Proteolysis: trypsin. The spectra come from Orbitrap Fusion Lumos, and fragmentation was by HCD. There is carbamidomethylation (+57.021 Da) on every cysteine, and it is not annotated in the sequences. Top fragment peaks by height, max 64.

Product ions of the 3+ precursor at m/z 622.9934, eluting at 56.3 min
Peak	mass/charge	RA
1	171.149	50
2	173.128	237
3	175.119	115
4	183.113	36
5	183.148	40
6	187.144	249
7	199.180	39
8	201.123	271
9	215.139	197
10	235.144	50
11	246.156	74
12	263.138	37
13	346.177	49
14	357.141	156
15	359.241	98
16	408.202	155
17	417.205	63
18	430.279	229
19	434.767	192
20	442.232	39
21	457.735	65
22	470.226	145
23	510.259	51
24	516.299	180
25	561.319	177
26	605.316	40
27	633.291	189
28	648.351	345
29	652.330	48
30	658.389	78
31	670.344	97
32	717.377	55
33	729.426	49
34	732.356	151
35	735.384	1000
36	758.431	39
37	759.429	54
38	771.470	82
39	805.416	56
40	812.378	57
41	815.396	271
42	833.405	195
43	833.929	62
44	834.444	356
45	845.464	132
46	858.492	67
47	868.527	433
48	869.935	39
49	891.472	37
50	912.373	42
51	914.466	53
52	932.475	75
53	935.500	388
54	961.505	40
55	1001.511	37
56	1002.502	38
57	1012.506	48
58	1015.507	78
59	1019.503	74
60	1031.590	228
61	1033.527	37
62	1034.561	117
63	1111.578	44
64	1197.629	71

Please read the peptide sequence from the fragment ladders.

Precursor m/z 622.9934, charge 3+, neutral mass 1865.958 Da.

y-ion series, C-terminus onward, starting at 19.018 (water plus a proton):
y1 175.119: +156.101 = R
y2 246.156: +71.037 = A
y3 359.241: +113.085 = L/I
y4 430.279: +71.038 = A
y5 561.319: +131.040 = M
y6 648.351: +87.032 = S
y7 735.384: +87.033 = S
y9 935.500: +200.116 = a gap, perhaps L/I + S, or T + V
y10 1034.561: +99.061 = V
y11 1197.629: +163.068 = Y
From the last y ion to the intact peptide (MH+): 669.34 = a gap (residues unknown)

Reading from the N-terminal end, the b series starts at a proton (1.007):
b2 201.123: +200.116 = a gap, perhaps L/I + S, or T + V
b? 442.232: +241.109 = a gap (residues unknown)
b? 670.344: +228.112 = a gap, perhaps D + L/I, or E + V, or M + P
b? 833.405: +163.061 = Y
b? 932.475: +99.070 = V
b? 1033.527: +101.052 = T

From b 1033.527, y 735.384 and the neutral mass: 99.06 = V

Together the steps give <200.116><241.109><228.112>YVTVSSMALAR, with each open stretch written as its mass. I and L are not distinguished.

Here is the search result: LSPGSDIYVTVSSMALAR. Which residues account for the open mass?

200.116 = LS (calculated 200.116)
241.109 = PGS (calculated 241.106)
228.112 = DI (calculated 228.111)
Total: 1865.956 Da calculated, 1865.958 Da from the precursor.

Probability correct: 99%
Assigned peaks: 173.128 a2; 175.119 y1; 183.113 b2-18; 201.123 b2; 235.144 YV-28 internal; 246.156 y2; 263.138 YV internal; 357.141 PGSD internal; 359.241 y3; 430.279 y4; 442.232 b5; 470.226 PGSDI internal; 561.319 y5; 633.291 PGSDIY internal; 648.351 y6; 652.330 b7-18; 670.344 b7; 717.377 y7-18; 735.384 y7; 805.416 a8; 815.396 b8-18; 833.405 b8; 833.929 y16(2+); 914.466 b9-18; 932.475 b9; 935.500 y9; 1015.507 b10-18; 1033.527 b10; 1034.561 y10; 1197.629 y11